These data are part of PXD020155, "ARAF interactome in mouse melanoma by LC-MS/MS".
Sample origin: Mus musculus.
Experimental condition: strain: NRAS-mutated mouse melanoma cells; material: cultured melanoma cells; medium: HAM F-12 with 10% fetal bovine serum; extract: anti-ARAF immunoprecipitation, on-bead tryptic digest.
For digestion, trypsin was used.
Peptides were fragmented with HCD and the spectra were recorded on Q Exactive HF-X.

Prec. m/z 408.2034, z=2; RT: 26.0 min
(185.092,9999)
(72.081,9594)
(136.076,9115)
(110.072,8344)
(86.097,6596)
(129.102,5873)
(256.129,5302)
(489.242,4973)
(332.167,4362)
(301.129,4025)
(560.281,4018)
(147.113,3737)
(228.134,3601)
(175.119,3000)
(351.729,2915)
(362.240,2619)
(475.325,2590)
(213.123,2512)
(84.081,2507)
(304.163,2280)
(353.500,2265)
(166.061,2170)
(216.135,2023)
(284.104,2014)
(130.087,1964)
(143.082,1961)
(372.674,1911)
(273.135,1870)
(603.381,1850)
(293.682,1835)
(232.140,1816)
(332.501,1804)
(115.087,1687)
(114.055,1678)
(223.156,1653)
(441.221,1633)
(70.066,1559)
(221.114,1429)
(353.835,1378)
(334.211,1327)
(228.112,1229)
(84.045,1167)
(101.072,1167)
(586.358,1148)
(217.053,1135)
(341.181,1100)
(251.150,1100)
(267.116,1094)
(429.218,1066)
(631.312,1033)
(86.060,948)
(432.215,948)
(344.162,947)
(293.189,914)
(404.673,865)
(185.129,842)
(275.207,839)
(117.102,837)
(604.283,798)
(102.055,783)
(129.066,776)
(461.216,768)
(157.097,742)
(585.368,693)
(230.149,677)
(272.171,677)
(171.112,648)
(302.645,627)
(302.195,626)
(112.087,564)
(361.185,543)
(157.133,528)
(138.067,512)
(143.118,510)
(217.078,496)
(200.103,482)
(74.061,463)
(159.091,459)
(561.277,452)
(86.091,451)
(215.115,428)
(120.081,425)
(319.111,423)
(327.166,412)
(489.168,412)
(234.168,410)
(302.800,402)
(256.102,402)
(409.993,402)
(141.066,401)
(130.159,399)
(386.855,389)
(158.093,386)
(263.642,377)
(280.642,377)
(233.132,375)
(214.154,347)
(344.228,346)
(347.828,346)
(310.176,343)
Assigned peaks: 175.119: y1 +R | 232.140: y2 +G | 361.185: y3 +E | 432.215: y4 +A | 489.242: y5 +G | 560.281: y6 +A | 280.642: y6 2+ | 631.312: y7 +A | 114.055: b1 +[Acetyl]-A | 185.092: b2 +A | 256.129: b3 +A | 327.166: b4 +A | 158.093: y1-NH3 | 215.115: y2-NH3 | 344.162: y3-NH3 | 86.060: a1 | 157.097: a2 | 228.134: a3 | 200.103: internal AAG | 84.045: imm(E-H2O) | 102.055: imm(E) | 112.087: imm(R-NH3)
Assignment: [Acetyl]-AAAAGAEGR - 99%
Chemical formula: C32H54N12O13
Matched intensity: 25%
Backbone bonds with an ion: 8 of 8
Taxon: Mus musculus
Stretches of unproven order: none